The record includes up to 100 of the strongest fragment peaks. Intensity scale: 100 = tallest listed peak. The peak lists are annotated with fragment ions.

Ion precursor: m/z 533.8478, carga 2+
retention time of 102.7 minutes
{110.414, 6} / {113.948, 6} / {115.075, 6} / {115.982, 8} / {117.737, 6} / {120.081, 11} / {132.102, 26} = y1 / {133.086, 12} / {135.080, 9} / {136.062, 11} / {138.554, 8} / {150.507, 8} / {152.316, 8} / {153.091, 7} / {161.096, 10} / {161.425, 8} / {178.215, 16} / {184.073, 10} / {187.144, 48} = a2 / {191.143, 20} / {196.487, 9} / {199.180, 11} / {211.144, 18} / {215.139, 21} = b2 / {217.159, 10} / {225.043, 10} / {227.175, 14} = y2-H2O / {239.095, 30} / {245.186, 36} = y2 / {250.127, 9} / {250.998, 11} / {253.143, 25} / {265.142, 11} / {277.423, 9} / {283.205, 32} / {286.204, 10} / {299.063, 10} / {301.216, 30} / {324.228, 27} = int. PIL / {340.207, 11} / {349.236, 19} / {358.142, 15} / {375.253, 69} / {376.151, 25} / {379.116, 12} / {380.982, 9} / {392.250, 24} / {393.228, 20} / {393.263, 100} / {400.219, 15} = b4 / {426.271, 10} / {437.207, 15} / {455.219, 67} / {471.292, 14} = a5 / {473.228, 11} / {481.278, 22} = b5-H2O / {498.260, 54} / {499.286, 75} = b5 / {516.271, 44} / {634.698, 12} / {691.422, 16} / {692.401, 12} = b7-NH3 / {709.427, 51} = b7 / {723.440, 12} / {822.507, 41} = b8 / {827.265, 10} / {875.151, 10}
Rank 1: TIANVPILIL
Match confidence: confident
Chemical formula: C51H91N11O13; Calculated mass: 1065.6798 Da; Share of listed intensity explained: 29%; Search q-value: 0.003; Taxon: Homo sapiens

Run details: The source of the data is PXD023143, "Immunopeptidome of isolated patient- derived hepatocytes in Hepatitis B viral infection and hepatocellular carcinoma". Organism(s): Homo sapiens. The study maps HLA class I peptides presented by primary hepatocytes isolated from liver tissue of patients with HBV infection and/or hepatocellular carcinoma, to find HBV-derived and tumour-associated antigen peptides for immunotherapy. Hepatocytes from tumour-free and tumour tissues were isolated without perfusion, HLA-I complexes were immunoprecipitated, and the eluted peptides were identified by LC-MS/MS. The sample: extract: HLA-I bound peptides (immunoprecipitation). Digestion protocol: none (no protease). Peptides were fragmented with HCD and the spectra were recorded on Orbitrap Fusion Lumos.